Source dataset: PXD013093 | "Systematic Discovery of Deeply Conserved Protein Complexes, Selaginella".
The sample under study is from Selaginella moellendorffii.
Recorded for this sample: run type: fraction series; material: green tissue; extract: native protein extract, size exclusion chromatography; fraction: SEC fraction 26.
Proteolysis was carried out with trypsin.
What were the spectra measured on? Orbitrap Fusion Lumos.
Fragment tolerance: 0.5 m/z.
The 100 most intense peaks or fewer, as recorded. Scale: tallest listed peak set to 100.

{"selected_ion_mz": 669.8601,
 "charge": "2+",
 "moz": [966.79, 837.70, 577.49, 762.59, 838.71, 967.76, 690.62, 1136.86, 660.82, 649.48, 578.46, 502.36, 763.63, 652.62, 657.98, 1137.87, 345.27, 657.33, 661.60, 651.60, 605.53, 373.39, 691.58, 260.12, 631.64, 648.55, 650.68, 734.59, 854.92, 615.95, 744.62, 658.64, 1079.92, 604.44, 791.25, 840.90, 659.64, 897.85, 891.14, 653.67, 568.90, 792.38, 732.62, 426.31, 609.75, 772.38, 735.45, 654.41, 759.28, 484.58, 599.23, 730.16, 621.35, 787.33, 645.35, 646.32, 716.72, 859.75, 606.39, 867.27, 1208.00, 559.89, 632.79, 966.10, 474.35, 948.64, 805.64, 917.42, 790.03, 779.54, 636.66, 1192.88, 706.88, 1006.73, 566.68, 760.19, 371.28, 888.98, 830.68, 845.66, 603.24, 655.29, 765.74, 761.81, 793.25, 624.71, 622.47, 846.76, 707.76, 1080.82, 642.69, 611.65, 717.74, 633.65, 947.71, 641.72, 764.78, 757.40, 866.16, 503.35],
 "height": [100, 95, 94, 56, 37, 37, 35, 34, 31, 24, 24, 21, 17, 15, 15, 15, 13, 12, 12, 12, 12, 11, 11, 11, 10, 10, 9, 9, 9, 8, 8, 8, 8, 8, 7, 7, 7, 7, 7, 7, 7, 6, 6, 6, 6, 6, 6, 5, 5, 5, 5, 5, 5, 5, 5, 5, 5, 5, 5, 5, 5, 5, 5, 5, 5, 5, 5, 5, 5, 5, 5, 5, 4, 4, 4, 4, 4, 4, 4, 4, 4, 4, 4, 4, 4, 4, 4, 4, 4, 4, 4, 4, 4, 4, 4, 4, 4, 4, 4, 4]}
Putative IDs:
1. MAGLEFIPFSVK - almost certain, 99%
Modifications: none | Monoisotopic mass: 1337.7053 Da | Backbone bonds with an ion: 8 of 11 | Termini: one end was not made by the enzyme
Ions assigned: b4 (373.39), a5 (474.35), b5 (502.36), b5 13C (503.35), y5 (577.49), y5 13C (578.46), b6 (649.48), precursor-H2O 2+ (660.82), y6 (690.62), y6 13C (691.58), a7 (734.59), b7-H2O (744.62), b7 (762.59), b7 13C (763.63), y7 (837.70), y7 13C (838.71), b8 (859.75), y8 (966.79), y8 13C (967.76), b9 (1006.73), y10 (1136.86), y10 13C (1137.87), b11 (1192.88)